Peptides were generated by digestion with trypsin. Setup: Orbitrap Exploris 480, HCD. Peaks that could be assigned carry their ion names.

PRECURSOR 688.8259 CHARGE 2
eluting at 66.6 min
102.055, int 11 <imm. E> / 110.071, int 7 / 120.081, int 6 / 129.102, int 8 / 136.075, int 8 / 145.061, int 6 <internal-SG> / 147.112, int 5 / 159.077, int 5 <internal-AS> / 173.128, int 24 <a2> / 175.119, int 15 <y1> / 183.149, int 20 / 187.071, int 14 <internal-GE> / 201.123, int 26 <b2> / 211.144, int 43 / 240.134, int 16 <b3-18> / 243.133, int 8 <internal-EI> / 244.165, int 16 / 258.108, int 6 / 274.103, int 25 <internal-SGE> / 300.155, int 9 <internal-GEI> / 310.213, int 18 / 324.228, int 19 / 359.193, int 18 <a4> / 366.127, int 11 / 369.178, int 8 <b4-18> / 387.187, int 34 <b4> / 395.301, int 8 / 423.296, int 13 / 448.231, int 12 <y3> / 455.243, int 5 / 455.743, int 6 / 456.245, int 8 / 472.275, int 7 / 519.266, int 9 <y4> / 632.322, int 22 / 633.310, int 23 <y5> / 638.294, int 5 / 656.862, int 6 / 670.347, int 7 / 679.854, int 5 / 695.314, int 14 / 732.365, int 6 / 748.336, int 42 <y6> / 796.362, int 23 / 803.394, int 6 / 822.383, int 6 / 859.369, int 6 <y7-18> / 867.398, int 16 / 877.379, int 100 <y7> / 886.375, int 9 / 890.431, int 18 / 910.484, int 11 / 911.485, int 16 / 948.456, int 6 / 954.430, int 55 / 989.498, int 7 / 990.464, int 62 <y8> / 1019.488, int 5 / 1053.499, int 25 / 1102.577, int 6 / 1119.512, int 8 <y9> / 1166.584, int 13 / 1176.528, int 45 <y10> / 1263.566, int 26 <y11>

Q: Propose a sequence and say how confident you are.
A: {"LSGEIEDNASWR": "very strong, 99%"}
Probable second peptide in the scan: IPLVSATGSTAM[Oxidation]GR, 2+, precursor 688.87. Ions: b2 (211.144), b3 (324.228), b4 (423.296), y6 (638.294), y7 (695.314), y8 (796.362), y9 (867.398), y10 (954.430), y11 (1053.499), y12 (1166.584)